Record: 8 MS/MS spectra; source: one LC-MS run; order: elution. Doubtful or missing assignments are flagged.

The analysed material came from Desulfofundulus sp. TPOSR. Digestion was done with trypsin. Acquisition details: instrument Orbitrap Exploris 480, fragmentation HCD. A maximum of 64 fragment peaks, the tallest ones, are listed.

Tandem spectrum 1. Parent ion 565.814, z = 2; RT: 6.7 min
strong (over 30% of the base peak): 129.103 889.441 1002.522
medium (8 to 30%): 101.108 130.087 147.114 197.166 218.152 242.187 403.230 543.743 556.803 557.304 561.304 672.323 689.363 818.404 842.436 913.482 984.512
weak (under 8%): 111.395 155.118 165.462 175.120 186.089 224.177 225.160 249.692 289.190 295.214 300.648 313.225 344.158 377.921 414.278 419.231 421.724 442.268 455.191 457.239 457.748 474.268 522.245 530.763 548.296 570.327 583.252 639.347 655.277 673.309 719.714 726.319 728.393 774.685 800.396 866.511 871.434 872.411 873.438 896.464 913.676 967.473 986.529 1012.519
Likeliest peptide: KLAEQSANAAK (prob. 99%)
Peak identities:
* 147.114 = y1
* 218.152 = y2
* 289.190 = y3
* 403.230 = y4
* 474.268 = y5
* 561.304 = y6
* 689.363 = y7
* 818.404 = y8
* 889.441 = y9
* 1002.522 = y10
* 242.187 = b2
* 313.225 = b3
* 442.268 = b4
* 570.327 = b5
* 728.393 = b7
* 842.436 = b8
* 421.724 = b8(2+)
* 913.482 = b9
* 457.239 = b9(2+)
* 984.512 = b10
* 129.103 = y1-H2O
* 130.087 = y1-NH3
* 672.323 = y7-NH3
* 800.396 = y8-H2O
* 871.434 = y9-H2O
* 872.411 = y9-NH3
* 224.177 = b2-H2O
* 225.160 = b2-NH3
* 295.214 = b3-H2O
* 639.347 = b6-H2O
* 896.464 = b9-NH3
* 967.473 = b10-NH3
* 101.108 = a1
* 556.803 = precursor-H2O(2+)
* 557.304 = precursor-NH3(2+)
* 186.089 = AN internal
* 344.158 = SANA internal

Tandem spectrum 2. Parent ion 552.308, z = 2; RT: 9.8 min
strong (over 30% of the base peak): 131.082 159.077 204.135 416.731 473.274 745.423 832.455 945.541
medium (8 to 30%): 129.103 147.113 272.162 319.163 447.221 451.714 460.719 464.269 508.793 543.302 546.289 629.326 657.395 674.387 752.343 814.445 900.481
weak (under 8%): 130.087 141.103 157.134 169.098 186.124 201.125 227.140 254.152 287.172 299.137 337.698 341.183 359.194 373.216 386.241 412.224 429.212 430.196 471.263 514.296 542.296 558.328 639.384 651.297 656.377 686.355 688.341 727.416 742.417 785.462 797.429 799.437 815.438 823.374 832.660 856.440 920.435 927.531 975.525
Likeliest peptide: SALSAKVQDGK (prob. 99%)
Peak identities:
* 147.113 = y1
* 204.135 = y2
* 319.163 = y3
* 447.221 = y4
* 546.289 = y5
* 674.387 = y6
* 337.698 = y6(2+)
* 745.423 = y7
* 373.216 = y7(2+)
* 832.455 = y8
* 416.731 = y8(2+)
* 945.541 = y9
* 473.274 = y9(2+)
* 508.793 = y10(2+)
* 159.077 = b2
* 272.162 = b3
* 359.194 = b4
* 558.328 = b6
* 657.395 = b7
* 785.462 = b8
* 900.481 = b9
* 129.103 = y1-H2O
* 130.087 = y1-NH3
* 186.124 = y2-H2O
* 429.212 = y4-H2O
* 430.196 = y4-NH3
* 656.377 = y6-H2O
* 727.416 = y7-H2O
* 814.445 = y8-H2O
* 927.531 = y9-H2O
* 464.269 = y9-H2O(2+)
* 254.152 = b3-H2O
* 341.183 = b4-H2O
* 412.224 = b5-H2O
* 639.384 = b7-H2O
* 131.082 = a2
* 543.302 = precursor-H2O(2+)
* 201.125 = LS internal
* 287.172 = SAK internal
* 386.241 = SAKV internal

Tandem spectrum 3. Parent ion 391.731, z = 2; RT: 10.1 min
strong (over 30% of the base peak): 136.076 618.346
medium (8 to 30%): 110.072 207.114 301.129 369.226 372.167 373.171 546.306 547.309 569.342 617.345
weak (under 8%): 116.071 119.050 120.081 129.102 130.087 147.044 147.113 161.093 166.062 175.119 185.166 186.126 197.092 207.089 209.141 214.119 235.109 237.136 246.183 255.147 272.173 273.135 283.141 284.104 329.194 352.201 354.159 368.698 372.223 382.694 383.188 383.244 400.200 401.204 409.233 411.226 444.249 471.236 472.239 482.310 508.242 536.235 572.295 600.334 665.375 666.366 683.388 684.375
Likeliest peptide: VNSLPPR (prob. 90%)
Peak identities:
* 175.119 = y1
* 272.173 = y2
* 369.226 = y3
* 482.310 = y4
* 569.342 = y5
* 683.388 = y6
* 214.119 = b2
* 255.147 = y2-NH3
* 352.201 = y3-NH3
* 665.375 = y6-H2O
* 666.366 = y6-NH3
* 197.092 = b2-NH3
* 283.141 = b3-H2O
* 186.126 = a2

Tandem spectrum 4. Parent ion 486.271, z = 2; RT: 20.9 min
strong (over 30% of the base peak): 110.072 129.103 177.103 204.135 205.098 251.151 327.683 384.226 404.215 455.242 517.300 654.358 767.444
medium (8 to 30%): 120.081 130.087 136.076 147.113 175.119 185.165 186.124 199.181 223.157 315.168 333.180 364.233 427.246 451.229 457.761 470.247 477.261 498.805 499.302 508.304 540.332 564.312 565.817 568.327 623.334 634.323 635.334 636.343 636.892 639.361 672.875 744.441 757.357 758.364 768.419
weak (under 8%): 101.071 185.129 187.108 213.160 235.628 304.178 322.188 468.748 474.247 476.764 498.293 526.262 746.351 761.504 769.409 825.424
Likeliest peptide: GFLHLAEGK (prob. 99%)
Peak identities:
* 147.113 = y1
* 204.135 = y2
* 333.180 = y3
* 404.215 = y4
* 517.300 = y5
* 654.358 = y6
* 327.683 = y6(2+)
* 767.444 = y7
* 384.226 = y7(2+)
* 457.761 = y8(2+)
* 205.098 = b2
* 455.242 = b4
* 568.327 = b5
* 639.361 = b6
* 825.424 = b8
* 129.103 = y1-H2O
* 130.087 = y1-NH3
* 186.124 = y2-H2O
* 187.108 = y2-NH3
* 315.168 = y3-H2O
* 636.343 = y6-H2O
* 177.103 = a2
* 427.246 = a4
* 540.332 = a5
* 477.261 = precursor-H2O(2+)
* 185.129 = LA internal
* 223.157 = LH-CO internal
* 251.151 = LH internal
* 322.188 = HLA internal
* 364.233 = LHL internal
* 451.229 = HLAE internal
* 110.072 = immonium H
* 120.081 = immonium F

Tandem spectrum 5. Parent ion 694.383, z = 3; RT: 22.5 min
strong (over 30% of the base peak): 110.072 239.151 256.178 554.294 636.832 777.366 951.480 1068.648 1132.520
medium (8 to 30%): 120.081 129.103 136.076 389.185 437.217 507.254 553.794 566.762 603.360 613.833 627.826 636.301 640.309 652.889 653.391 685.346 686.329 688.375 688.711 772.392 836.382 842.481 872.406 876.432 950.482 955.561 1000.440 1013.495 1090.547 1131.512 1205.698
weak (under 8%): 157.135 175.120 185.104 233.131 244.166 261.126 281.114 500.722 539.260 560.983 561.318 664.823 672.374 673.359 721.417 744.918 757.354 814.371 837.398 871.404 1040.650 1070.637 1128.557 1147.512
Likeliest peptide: AITDRTALLLHVHTSNYR (prob. 90%)
Peak identities:
* 175.120 = y1
* 539.260 = y4
* 640.309 = y5
* 777.366 = y6
* 389.185 = y6(2+)
* 876.432 = y7
* 1013.495 = y8
* 507.254 = y8(2+)
* 842.481 = b8
* 955.561 = b9
* 1068.648 = b10
* 1205.698 = b11
* 603.360 = b11(2+)
* 652.889 = b12(2+)
* 721.417 = b13(2+)
* 261.126 = y4-H2O(2+)
* 157.135 = a2
* 1040.650 = a10
* 688.375 = precursor-H2O(3+)
* 688.711 = precursor-NH3(3+)
* 110.072 = immonium H
* 136.076 = immonium Y
* 653.391 = b12(2+) isotope

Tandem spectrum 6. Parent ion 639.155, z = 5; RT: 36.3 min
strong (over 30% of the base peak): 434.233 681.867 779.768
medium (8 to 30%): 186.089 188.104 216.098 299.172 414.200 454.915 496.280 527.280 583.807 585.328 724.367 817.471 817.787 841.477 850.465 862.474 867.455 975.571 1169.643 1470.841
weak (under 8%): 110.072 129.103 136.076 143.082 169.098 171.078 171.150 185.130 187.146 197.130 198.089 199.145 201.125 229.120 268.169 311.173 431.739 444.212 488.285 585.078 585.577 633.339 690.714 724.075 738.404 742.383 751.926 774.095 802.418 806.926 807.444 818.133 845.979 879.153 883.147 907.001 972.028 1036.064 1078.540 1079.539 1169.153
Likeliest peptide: NTLDINAIPAVKELSHLPVIADPSHGTGRR (prob. 90%)
Peak identities:
* 867.455 = y8
* 434.233 = y8(2+)
* 583.807 = y11(2+)
* 633.339 = y12(2+)
* 681.867 = y13(2+)
* 454.915 = y13(3+)
* 738.404 = y14(2+)
* 806.926 = y15(2+)
* 850.465 = y16(2+)
* 907.001 = y17(2+)
* 690.714 = y19(3+)
* 1169.153 = y22(2+)
* 779.768 = y22(3+)
* 817.471 = y23(3+)
* 879.153 = y25(3+)
* 216.098 = b2
* 444.212 = b4
* 742.383 = b7
* 198.089 = b2-H2O
* 311.173 = b3-H2O
* 724.367 = b7-H2O
* 188.104 = a2
* 169.098 = PA internal
* 185.130 = AI internal
* 186.089 = NA internal
* 197.130 = PV internal
* 201.125 = LS internal
* 229.120 = LD internal
* 268.169 = PAV internal
* 299.172 = INA internal
* 414.200 = DINA internal
* 496.280 = PVIAD internal
* 110.072 = immonium H

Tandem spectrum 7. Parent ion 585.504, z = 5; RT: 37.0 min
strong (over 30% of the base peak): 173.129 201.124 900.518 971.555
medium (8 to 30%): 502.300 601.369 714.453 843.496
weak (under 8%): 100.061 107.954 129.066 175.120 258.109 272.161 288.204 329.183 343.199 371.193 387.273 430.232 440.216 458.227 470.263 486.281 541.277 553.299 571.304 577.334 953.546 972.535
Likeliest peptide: GREVEIDGIGDGRDIFIPGIMEHIER (prob. 60%) / other (prob. 40%)
Peak identities:
* 175.120 = y1
* 541.277 = y9(2+)

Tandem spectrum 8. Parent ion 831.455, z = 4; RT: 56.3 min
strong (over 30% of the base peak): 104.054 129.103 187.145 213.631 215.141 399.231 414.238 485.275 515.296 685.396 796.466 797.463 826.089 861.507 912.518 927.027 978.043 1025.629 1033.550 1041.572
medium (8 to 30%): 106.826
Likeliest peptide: TLAQAQALDDTLQTMGIQLDAVINIAVPRDK (prob. 90%)
Peak identities:
* 515.296 = y4
* 685.396 = y6
* 912.518 = y8
* 1025.629 = y9
* 861.507 = y16(2+)
* 927.027 = y17(2+)
* 1041.572 = y19(2+)
* 215.141 = b2
* 414.238 = b4
* 485.275 = b5
* 797.463 = b8
* 129.103 = y1-H2O
* 187.145 = a2
* 104.054 = immonium M